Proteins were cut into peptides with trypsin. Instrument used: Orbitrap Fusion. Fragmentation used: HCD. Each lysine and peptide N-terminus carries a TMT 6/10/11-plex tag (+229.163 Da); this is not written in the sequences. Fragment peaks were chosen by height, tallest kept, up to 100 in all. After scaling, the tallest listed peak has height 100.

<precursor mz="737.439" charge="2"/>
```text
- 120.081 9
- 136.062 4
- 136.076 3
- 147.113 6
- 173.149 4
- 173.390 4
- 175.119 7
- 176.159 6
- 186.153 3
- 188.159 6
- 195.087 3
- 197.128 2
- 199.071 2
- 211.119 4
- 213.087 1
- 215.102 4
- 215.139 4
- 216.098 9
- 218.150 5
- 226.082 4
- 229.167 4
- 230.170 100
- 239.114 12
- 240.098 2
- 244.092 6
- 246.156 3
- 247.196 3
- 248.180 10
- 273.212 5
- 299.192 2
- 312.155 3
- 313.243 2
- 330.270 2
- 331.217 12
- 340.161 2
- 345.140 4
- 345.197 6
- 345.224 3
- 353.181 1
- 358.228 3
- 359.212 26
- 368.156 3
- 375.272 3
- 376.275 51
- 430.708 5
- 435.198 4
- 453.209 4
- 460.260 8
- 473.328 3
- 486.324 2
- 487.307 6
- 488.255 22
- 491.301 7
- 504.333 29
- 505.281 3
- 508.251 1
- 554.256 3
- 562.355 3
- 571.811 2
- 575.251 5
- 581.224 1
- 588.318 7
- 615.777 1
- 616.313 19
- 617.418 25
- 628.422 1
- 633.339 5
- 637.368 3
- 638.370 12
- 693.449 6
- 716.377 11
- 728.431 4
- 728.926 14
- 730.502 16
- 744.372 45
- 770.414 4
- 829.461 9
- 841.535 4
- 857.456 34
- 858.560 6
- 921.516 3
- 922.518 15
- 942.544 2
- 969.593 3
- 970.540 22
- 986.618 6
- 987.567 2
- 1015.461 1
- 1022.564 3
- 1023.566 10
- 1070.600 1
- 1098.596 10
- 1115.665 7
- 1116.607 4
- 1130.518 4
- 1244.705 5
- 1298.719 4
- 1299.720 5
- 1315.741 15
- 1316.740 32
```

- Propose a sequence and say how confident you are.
  EEQQLLQK (confidence 0.99)

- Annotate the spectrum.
  376.275 (y1 +K); 504.333 (y2 +Q); 617.418 (y3 +L); 730.502 (y4 +L); 858.560 (y5 +Q); 986.618 (y6 +Q); 1115.665 (y7 +E); 359.212 (b1 +E); 488.255 (b2 +E); 616.313 (b3 +Q); 744.372 (b4 +Q); 857.456 (b5 +L); 970.540 (b6 +L); 1098.596 (b7 +Q); 486.324 (y2-H2O); 487.307 (y2-NH3); 841.535 (y5-NH3); 969.593 (y6-NH3); 331.217 (a1); 460.260 (a2); 588.318 (a3); 716.377 (a4); 829.461 (a5); 942.544 (a6); 1070.600 (a7); 728.431 (parent-H2O++); 728.926 (parent-NH3++); 230.170 (intact tag)

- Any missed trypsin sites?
  None.

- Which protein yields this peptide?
  FI19713p1 (Tmf, Q9W3V2), residues 620 to 627; the same sequence is also encoded elsewhere (other genes: 1).